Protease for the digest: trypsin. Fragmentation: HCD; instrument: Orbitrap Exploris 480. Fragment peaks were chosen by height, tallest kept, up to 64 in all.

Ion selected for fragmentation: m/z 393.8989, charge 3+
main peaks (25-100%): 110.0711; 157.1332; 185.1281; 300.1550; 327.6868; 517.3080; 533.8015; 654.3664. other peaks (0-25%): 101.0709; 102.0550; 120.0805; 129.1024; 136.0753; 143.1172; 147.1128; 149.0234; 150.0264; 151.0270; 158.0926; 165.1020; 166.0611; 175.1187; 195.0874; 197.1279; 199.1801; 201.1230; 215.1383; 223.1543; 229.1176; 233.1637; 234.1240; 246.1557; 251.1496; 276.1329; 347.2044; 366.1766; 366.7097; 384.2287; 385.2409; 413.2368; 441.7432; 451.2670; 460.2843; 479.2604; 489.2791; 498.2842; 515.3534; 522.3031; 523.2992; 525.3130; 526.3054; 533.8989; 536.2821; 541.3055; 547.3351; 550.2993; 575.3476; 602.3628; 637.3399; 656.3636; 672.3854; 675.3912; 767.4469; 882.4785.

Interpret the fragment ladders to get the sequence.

A precursor at m/z 393.8989 with charge 3+ means a neutral mass of 1178.675 Da.

The y series goes from the C-terminus, and its starting value is water plus a proton (19.018):
y1 175.1187: +156.1009 = R
y2 246.1557: +71.0370 = A
y3 347.2044: +101.0487 = T
y4 460.2843: +113.0799 = L/I
y5 517.3080: +57.0237 = G
y6 654.3664: +137.0584 = H
y7 767.4469: +113.0805 = L/I
y8 882.4785: +115.0316 = D
Last y -> MH+ (whole peptide): 297.20 = a stretch that the mass alone does not identify

The b series goes from the N-terminus, and its starting value is a proton (1.007):
b2 185.1281: +184.1208 = a mass that would fit A + L/I
b4 413.2368: +228.1087 = a mass that would fit D + L/I, or E + V, or M + P

Between the cleavages of b 185.1281 and y 882.4785, by the precursor mass: 113.08 = L/I

Combined: [184.1208]LDLHGLTAR. These steps give only the mass of each gap. Read L as L or I.

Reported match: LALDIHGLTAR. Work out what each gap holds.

The gap of 184.1208 is LA, calculated 184.121.
Calculated mass 1178.677 Da; observed 1178.675 Da.

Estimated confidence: 0.99
Ions assigned: {"110.0711": "immonium H", "157.1332": "a2", "158.0926": "y1-NH3", "165.1020": "y3-H2O++", "175.1187": "y1", "185.1281": "b2", "195.0874": "int(HG)", "197.1279": "int(LT-H2O)", "201.1230": "int(LD-CO)", "215.1383": "int(LT)", "223.1543": "int(IH-CO)", "229.1176": "int(LD)", "246.1557": "y2", "251.1496": "int(IH)", "300.1550": "int(ALD)", "327.6868": "y6++", "347.2044": "y3", "366.1766": "int(DIH)", "384.2287": "y7++", "385.2409": "a4", "413.2368": "b4", "441.7432": "y8++", "460.2843": "y4", "479.2604": "int(LDIH)", "489.2791": "y9-H2O++", "498.2842": "y9++", "517.3080": "y5", "533.8015": "y10++", "637.3399": "y6-NH3", "654.3664": "y6", "767.4469": "y7", "882.4785": "y8"}